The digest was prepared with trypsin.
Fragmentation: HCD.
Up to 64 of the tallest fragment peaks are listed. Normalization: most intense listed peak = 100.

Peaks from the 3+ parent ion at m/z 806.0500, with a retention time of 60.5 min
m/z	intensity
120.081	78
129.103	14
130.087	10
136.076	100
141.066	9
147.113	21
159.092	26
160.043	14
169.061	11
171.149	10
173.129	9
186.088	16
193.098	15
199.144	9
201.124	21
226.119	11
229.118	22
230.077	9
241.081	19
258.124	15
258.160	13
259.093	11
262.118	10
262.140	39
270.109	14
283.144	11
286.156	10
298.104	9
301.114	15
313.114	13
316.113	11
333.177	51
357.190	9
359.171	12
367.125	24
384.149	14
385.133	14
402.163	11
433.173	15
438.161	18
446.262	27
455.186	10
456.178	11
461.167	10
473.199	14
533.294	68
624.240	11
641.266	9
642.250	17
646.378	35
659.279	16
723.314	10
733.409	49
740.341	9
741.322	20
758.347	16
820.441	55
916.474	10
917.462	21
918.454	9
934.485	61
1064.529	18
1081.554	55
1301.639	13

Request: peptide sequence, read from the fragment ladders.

Precursor record: m/z 806.0500 | charge 3+ | neutral mass 2415.128 Da.

Beginning at water plus a proton (19.018), read the y ions from the C-terminus:
y1 147.113: +128.095 = K
y2 262.140: +115.027 = D
y3 333.177: +71.037 = A
y4 446.262: +113.085 = L/I
y5 533.294: +87.032 = S
y6 646.378: +113.084 = L/I
y7 733.409: +87.031 = S
y8 820.441: +87.032 = S
y9 934.485: +114.044 = N
y10 1081.554: +147.069 = F
y12 1301.639: +220.085 = a gap that could be G + Y
From: last y ion; to: whole peptide (MH+); difference: 1114.50 = a stretch of undetermined residues

From a start of one proton (1.007), the b ions read from the N-terminal end:
b2 186.088: +185.081 = a gap that could be A + N, or G + Q
b3 301.114: +115.026 = D
b4 402.163: +101.049 = T
b5 473.199: +71.036 = A
b6 659.279: +186.080 = W
b7 758.347: +99.068 = V

The complement of y 1301.639 lies 357.16 from b 758.347: a stretch of undetermined residues

Together the steps give [185.081]DTAWV[357.16][220.085]FNSSLSLADK, with each open stretch written as its mass. L stands for leucine or isoleucine, which have the same mass.

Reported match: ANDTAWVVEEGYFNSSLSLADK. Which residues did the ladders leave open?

185.081 Da is AN, whose residues add up to 185.080.
357.16 Da is VEE, whose residues add up to 357.154.
220.085 Da is GY, whose residues add up to 220.085.
Calculated mass 2415.123 Da; observed 2415.128 Da.

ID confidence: firm, 99%
Explained peaks: {"immonium F": 120.081, "y1-H2O": 129.103, "y1-NH3": 130.087, "immonium Y": 136.076, "y1": 147.113, "immonium W": 159.092, "b2-NH3": 169.061, "int VV-CO": 171.149, "int SL-CO": 173.129, "b2": 186.088, "int VV": 199.144, "int SL": 201.124, "int VE": 229.118, "int ND": 230.077, "int EE-H2O": 241.081, "int AW": 258.124, "int WV-CO": 258.160, "int EE": 259.093, "int FN": 262.118, "y2": 262.140, "int WV": 286.156, "int EEG-H2O": 298.104, "b3": 301.114, "int EEG": 316.113, "y3": 333.177, "int AWV": 357.190, "int TAW": 359.171, "b4-H2O": 384.149, "b4-NH3": 385.133, "b4": 402.163, "y4": 446.262, "b5-H2O": 455.186, "b5-NH3": 456.178, "b5": 473.199, "y5": 533.294, "b6-H2O": 641.266, "b6-NH3": 642.250, "y6": 646.378, "b6": 659.279, "y7": 733.409, "b7-H2O": 740.341, "b7-NH3": 741.322, "b7": 758.347, "y8": 820.441, "y9-H2O": 916.474, "y9-NH3": 917.462, "y9": 934.485, "y10-NH3": 1064.529, "y10": 1081.554, "y12": 1301.639}